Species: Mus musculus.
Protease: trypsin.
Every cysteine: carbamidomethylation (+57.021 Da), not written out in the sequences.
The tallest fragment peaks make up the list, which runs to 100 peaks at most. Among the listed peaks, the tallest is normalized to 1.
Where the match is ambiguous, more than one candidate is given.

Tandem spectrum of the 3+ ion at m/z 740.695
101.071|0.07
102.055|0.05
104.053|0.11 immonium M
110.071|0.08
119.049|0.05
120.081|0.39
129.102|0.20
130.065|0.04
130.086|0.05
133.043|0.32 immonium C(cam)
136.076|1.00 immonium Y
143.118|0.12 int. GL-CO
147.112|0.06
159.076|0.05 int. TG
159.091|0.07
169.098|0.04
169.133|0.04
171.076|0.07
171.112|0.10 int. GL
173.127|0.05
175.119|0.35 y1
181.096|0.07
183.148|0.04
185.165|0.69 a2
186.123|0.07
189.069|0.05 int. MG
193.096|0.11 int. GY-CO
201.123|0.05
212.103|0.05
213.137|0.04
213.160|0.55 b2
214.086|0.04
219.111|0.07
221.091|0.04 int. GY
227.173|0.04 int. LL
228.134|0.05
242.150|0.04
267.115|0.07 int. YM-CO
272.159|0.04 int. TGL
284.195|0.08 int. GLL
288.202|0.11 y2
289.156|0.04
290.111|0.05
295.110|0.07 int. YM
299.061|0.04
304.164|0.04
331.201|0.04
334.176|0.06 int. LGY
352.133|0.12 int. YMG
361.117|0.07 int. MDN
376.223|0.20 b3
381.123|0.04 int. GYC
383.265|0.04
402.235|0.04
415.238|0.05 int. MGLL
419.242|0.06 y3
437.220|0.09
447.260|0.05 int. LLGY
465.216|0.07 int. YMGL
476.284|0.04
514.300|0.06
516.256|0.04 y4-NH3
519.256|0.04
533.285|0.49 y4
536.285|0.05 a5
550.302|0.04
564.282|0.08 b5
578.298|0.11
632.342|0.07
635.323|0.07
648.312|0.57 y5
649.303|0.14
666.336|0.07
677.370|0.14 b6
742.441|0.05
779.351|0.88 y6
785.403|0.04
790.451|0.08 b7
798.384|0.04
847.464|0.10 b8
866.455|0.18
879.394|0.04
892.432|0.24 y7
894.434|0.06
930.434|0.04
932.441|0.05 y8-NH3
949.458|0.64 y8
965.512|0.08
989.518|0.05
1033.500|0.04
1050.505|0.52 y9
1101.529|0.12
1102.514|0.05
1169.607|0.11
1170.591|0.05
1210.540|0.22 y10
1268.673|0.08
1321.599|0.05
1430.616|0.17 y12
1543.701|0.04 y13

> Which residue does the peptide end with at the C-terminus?
Arginine (R).

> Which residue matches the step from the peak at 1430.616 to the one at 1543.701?
It works out to 113.085, which fits leucine or isoleucine (L/I) (residue mass 113.084).

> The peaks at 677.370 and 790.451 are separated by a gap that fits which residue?
Gap 113.081: leucine or isoleucine (L/I), residue mass 113.084.

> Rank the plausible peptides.
LVYMGLLGYCTGLMDNMLR
Confidence: confident, 99%

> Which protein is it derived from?
NADH dehydrogenase [ubiquinone] 1 subunit C2 (Ndufc2, Q9CQ54), residues 31 to 49.